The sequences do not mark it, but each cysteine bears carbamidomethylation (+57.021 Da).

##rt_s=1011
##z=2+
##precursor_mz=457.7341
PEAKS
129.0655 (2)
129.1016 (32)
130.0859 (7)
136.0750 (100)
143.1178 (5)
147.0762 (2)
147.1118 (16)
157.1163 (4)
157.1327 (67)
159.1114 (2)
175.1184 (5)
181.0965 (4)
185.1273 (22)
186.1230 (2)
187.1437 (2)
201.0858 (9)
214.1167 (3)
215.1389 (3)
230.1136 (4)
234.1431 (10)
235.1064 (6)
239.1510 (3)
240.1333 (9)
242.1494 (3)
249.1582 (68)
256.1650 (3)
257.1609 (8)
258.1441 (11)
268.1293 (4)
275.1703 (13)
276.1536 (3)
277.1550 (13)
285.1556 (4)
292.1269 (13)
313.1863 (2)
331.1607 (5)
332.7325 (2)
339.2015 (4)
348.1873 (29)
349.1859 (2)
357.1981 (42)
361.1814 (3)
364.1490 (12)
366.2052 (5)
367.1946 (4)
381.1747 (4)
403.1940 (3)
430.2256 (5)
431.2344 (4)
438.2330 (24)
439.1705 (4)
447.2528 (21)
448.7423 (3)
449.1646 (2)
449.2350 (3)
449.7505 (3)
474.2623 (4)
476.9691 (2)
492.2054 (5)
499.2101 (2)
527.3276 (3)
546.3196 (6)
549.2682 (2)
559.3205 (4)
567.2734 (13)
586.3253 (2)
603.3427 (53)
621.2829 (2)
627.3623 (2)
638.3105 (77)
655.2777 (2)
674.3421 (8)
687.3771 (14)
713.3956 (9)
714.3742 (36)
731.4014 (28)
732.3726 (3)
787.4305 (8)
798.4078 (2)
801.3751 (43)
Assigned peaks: 129.1016 = y1-H2O, 130.0859 = y1-NH3, 136.0750 = imm(Y), 147.1118 = y1, 201.0858 = AE internal, 235.1064 = YA internal, 249.1582 = a2, 257.1609 = y2-H2O, 258.1441 = y2-NH3, 275.1703 = y2, 277.1550 = b2, 292.1269 = YQ internal, 348.1873 = b3, 364.1490 = YAE internal, 438.2330 = y3, 492.2054 = AEYQ internal, 549.2682 = y4-H2O, 567.2734 = y4, 621.2829 = y5-NH3, 638.3105 = y5, 801.3751 = y6
Best candidate: LYAEYQK (99%)
Calculated monoisotopic mass: 913.4545 Da
Precursor error: -1.0 ppm
Intensity explained: 51%
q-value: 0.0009
Observed mass: 913.454 Da

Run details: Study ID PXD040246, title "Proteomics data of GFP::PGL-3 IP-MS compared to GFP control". Organism of origin: Caenorhabditis elegans. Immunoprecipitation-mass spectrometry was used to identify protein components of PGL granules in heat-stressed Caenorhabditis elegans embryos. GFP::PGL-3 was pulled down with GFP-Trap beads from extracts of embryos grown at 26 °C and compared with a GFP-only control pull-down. Sample details: material: embryos; treatment: heat stress (26 °C); extract: GFP-Trap immunoprecipitation. Digested with trypsin. The instrument was Orbitrap Exploris 480, and the fragmentation method was HCD.